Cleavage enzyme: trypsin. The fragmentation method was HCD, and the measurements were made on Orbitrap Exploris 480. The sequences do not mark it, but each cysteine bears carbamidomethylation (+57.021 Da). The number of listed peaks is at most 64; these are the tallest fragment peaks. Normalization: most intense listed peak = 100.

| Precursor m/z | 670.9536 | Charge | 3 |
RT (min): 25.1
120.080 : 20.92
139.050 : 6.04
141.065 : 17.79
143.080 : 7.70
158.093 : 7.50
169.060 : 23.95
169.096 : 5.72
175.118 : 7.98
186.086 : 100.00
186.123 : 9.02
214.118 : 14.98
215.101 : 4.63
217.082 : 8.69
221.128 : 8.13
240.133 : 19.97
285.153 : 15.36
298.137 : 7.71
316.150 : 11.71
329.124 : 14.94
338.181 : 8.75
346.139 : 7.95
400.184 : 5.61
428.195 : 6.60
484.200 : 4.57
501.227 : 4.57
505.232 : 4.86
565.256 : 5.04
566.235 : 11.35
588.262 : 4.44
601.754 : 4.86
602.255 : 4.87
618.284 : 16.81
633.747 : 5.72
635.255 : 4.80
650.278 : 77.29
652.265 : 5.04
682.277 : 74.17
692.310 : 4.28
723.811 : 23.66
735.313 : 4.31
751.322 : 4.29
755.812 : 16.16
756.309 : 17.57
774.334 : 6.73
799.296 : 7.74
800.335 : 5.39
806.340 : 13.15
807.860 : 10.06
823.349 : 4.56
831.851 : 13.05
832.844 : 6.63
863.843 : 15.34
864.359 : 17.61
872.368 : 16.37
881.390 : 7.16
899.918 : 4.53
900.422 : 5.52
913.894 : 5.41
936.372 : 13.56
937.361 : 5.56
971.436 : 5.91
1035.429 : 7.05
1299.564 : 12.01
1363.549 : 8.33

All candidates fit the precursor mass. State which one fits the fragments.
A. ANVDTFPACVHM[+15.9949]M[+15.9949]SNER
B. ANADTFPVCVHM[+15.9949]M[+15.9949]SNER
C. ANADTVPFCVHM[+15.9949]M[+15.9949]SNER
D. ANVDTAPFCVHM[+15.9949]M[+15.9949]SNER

Choice A (ANVDTFPACVHM[+15.9949]M[+15.9949]SNER). b and y ions matched to peaks: 16 for A, 7 for B, 7 for C and 13 for D.

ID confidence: near certain, 99%
Fragment matches: 175.118 = y1, 505.232 = y4, 652.265 = y5, 799.296 = y6, 936.372 = y7, 1035.429 = y8, 633.747 = y10^2+, 1363.549 = y11, 682.277 = y11^2+, 755.812 = y12^2+, 806.340 = y13^2+, 863.843 = y14^2+, 186.086 = b2, 285.153 = b3, 400.184 = b4, 501.227 = b5, 635.255 = y5-NH3, 872.368 = y7-CH4SO, 971.436 = y8-CH4SO, 601.754 = y10-CH4SO^2+, 650.278 = y11-CH4SO^2+, 723.811 = y12-CH4SO^2+, 774.334 = y13-CH4SO^2+, 831.851 = y14-CH4SO^2+, 169.060 = b2-NH3, 484.200 = b5-NH3, 158.093 = a2, 169.096 = internal PA, 186.123 = internal NV-CO, 214.118 = internal NV, 215.101 = internal VD, 217.082 = internal DT, 298.137 = internal VDT-H2O, 316.150 = internal VDT, 329.124 = internal PAC, 428.195 = internal PACV, 565.256 = internal PACVH, 120.080 = Imm-F, 602.255 = y10-CH4SO^2+ iso1, 756.309 = y12^2+ iso1